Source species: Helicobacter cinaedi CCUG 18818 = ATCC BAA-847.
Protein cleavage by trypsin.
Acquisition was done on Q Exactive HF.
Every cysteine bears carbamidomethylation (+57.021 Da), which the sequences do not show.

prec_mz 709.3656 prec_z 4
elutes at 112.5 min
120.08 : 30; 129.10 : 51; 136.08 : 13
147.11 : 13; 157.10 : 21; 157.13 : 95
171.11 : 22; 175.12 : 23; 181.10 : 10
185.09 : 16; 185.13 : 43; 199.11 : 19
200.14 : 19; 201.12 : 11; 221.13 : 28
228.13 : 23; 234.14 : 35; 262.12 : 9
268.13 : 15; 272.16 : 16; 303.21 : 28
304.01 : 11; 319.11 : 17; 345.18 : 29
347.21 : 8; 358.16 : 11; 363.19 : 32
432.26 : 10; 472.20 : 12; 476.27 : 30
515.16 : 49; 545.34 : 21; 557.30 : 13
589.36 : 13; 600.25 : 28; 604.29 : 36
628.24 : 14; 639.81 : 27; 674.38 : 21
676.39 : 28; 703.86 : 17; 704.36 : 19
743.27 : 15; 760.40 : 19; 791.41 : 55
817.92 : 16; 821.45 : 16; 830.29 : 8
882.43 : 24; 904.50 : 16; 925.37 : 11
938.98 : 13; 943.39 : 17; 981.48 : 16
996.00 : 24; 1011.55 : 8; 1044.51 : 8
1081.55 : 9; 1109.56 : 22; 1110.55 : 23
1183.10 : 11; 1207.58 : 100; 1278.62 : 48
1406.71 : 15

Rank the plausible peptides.
AISPTFGGINLEDIKAPECFEIEKR [99%]

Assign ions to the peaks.
120.08: Imm-F
157.10: internal SP-CO
157.13: a2
171.11: internal GI
175.12: y1
181.10: internal PT-H2O
185.09: internal SP
185.13: b2
199.11: internal PT
200.14: internal KA
201.12: internal IS
228.13: internal IN
262.12: internal FGG
272.16: b3
303.21: y2
358.16: internal LED
432.26: y3
472.20: internal NLED
545.34: y4
604.29: y9^2
639.81: y10^2
674.38: y5
703.86: y11^2
704.36: y11^2 iso1
760.40: y12^2
817.92: y13^2
821.45: y6
882.43: y14^2
938.98: y15^2
981.48: y7
996.00: y16^2
1109.56: y19^2
1183.10: y20^2
1207.58: y9
1278.62: y10
1406.71: y11